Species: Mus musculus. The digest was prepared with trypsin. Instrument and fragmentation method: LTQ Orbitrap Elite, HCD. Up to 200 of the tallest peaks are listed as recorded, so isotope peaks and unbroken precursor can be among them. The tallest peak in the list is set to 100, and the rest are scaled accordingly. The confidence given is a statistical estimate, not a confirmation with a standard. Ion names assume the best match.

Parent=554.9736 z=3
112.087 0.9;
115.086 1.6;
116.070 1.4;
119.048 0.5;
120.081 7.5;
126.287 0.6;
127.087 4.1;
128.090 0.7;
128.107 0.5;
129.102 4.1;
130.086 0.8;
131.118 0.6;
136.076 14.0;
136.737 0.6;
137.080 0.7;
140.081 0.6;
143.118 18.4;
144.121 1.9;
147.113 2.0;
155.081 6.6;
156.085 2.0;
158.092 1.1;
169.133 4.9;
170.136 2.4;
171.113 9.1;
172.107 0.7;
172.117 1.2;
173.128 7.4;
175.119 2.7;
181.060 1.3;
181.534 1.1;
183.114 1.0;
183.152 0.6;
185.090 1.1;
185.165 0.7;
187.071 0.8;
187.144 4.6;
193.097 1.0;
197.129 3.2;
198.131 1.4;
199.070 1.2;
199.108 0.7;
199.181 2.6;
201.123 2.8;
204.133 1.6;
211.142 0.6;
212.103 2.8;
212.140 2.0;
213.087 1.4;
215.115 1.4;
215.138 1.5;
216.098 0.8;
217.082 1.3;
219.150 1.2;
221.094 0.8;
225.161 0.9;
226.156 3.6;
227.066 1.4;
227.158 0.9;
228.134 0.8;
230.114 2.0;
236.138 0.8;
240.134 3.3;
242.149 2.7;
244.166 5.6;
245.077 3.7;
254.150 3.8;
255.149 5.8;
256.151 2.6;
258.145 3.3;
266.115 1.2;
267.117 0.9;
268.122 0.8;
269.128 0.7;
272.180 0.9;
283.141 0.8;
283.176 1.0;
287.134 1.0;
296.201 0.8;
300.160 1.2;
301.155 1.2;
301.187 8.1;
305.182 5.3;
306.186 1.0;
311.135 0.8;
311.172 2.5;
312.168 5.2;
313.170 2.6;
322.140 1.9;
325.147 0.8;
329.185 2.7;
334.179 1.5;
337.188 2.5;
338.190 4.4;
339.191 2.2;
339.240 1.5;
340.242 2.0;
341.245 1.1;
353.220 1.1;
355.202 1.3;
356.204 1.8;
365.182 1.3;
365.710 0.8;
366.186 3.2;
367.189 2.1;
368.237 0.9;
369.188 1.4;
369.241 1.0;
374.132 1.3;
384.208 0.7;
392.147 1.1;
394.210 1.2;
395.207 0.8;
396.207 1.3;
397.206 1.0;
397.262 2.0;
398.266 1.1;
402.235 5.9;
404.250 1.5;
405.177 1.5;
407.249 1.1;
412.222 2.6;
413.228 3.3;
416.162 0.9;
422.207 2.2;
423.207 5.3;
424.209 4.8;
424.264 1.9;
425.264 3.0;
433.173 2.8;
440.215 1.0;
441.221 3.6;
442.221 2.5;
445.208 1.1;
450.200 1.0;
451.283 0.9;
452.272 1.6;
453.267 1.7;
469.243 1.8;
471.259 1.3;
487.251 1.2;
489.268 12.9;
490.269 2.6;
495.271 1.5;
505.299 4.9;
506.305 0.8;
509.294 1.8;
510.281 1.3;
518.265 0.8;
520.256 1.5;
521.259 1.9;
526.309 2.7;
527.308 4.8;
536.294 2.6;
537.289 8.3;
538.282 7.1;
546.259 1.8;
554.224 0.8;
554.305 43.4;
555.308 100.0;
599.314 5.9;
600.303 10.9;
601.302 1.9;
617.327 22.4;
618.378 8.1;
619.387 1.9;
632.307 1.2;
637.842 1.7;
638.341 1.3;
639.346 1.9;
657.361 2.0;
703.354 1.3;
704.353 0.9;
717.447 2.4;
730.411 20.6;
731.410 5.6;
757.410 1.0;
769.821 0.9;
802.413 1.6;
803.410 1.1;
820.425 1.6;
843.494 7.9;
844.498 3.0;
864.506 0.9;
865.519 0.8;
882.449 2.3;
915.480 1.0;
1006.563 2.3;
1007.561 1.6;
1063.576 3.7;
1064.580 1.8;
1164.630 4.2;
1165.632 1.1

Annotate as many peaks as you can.
147.11 y1 | 244.17 y2 | 301.19 y3 | 402.24 y4 | 489.27 y5 | 617.33 y6 | 730.41 y7 | 365.71 y7++ | 843.49 y8 | 1006.56 y9 | 1063.58 y10 | 1164.63 y11 | 171.11 b2 | 258.15 b3 | 657.36 b7 | 820.43 b8 | 129.10 y1-H2O | 130.09 y1-NH3 | 226.16 y2-H2O | 283.18 y3-H2O | 471.26 y5-H2O | 599.31 y6-H2O | 600.30 y6-NH3 | 300.16 y6-H2O++ | 495.27 y9-NH3++ | 637.84 y12-H2O++ | 240.13 b3-H2O | 353.22 b4-H2O | 639.35 b7-H2O | 802.41 b8-H2O | 143.12 a2 | 127.09 GP-CO internal | 155.08 GP internal | 173.13 SI-CO internal | 183.11 SI-H2O internal | 193.10 GY-CO internal | 201.12 SI internal | 212.10 QT-H2O internal | 216.10 QS internal | 221.09 GY internal | 230.11 QT internal | 242.15 IQ internal | 269.13 QTG-H2O internal | 287.13 QTG internal | 311.17 SIQ-H2O internal | 322.14 TGY internal | 329.19 SIQ internal | 334.18 GYL internal | 450.20 QTGY internal | 136.08 Y immonium | 128.09 GP-CO internal M+1 | 137.08 Y immonium M+1 | 144.12 a2 M+1 | 156.09 GP internal M+1 | 172.12 b2 M+1 | 227.16 y2-H2O M+1 | 490.27 y5 M+1 | 601.30 y6-NH3 M+1 | 638.34 y12-H2O++ M+1 | 731.41 y7 M+1 | 803.41 b8-H2O M+1 | 844.50 y8 M+1 | 1007.56 y9 M+1 | 1064.58 y10 M+1 | 1165.63 y11 M+1

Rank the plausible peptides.
#1 AVSIQTGYLIQSTGPK: 0.99
Further peaks fit a co-eluting peptide: EDFVLTVTGK [z=2] - 204.13 y2 | 245.08 b2 | 305.18 y3 | 392.15 b3 | 404.25 y4 | 505.30 y5 | 717.45 y7